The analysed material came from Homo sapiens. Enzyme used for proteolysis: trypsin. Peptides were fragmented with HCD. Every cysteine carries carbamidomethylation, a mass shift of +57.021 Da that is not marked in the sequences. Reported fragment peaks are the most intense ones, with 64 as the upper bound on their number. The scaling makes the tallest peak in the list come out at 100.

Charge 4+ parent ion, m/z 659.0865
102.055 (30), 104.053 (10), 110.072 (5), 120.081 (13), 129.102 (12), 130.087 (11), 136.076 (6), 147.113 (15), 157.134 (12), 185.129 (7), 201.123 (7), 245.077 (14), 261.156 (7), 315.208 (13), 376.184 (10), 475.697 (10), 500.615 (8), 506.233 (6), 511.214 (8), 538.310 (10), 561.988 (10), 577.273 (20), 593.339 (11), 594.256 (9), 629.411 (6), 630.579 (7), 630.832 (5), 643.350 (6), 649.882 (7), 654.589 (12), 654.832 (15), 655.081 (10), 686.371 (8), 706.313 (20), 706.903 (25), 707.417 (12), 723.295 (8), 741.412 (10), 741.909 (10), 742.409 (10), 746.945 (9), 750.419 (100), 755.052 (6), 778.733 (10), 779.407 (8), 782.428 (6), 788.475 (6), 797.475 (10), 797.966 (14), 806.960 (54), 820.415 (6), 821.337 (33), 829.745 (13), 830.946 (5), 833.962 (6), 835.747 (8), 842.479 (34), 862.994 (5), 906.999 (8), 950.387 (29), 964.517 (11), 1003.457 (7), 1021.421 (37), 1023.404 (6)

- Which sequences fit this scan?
  DRFSAEDEALSNIAREAEARLAAK
Match confidence: near certain, 99%

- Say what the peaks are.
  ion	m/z
imm. E	102.055
imm. F	120.081
y1-H2O	129.102
y1-NH3	130.087
y1	147.113
internal-AL-CO	157.134
internal-AL	185.129
y2-NH3	201.123
internal-ED	245.077
y6++	315.208
b8++	475.697
y14+++	500.615
b4	506.233
b9++	511.214
y15+++	538.310
y16+++	561.988
b5	577.273
y11++	593.339
y6	629.411
y18+++	643.350
y12++	649.882
precursor-H2O++++	654.589
precursor-NH3++++	654.832
precursor-NH3++++ isotope	655.081
b6	706.313
y13++	706.903
y14-NH3++	741.909
y14-NH3++ isotope	742.409
y14++	750.419
y15++	806.960
b7	821.337
b23+++	829.745
y16-NH3++	833.962
y16++	842.479
y17++	906.999
b8	950.387
y18++	964.517
b9	1021.421

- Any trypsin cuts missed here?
  3, C-terminal to R2, R15 and R20.